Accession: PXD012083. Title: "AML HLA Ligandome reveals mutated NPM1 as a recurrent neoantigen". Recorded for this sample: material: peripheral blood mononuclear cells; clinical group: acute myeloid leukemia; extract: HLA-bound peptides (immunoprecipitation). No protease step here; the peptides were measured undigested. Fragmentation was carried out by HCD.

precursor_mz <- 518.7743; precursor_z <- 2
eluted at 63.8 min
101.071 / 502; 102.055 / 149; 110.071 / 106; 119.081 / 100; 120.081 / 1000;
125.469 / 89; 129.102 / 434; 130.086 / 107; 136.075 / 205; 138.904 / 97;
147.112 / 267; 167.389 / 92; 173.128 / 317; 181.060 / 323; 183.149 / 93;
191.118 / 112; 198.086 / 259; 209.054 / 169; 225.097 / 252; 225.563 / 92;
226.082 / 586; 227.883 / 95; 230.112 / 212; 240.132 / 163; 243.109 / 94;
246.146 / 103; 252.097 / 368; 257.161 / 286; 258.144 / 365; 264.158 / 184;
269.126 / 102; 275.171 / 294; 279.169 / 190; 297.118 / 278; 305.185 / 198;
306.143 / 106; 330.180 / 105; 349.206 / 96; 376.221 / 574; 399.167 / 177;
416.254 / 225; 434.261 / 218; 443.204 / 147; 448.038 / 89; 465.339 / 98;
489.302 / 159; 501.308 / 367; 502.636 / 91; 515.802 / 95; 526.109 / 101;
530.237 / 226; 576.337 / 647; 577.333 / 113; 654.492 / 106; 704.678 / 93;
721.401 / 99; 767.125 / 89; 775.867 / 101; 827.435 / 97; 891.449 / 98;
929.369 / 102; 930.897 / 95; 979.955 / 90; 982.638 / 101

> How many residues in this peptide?
Its length is 9 residues.

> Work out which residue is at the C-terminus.
K (lysine).

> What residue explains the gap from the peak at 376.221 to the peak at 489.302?
The two peaks differ by 113.081; this matches leucine or isoleucine (L/I), residue mass 113.084.

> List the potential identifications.
QNAFSLTQK
P(correct): 99%
Other candidates: none

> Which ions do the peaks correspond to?
a1 at 101.071; immonium F at 120.081; y1-H2O at 129.102; y1-NH3 at 130.086; y1 at 147.112; b2-H2O at 225.097; b2-NH3 at 226.082; int(TQ) at 230.112; b2 at 243.109; y2-H2O at 257.161; y2-NH3 at 258.144; y2 at 275.171; b3-NH3 at 297.118; int(AFS) at 306.143; y3 at 376.221; b4-H2O at 443.204; y4 at 489.302; b5-H2O at 530.237; y5 at 576.337; y8-NH3 at 891.449

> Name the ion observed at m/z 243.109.
m/z: 243.109 | Ion: b2 | Description: the first 2 residues (QN), charge 1+

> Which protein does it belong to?
General transcription factor IIH subunit 5 (GTF2H5, Q6ZYL4), residues 63 to 71.

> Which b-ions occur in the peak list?
b2.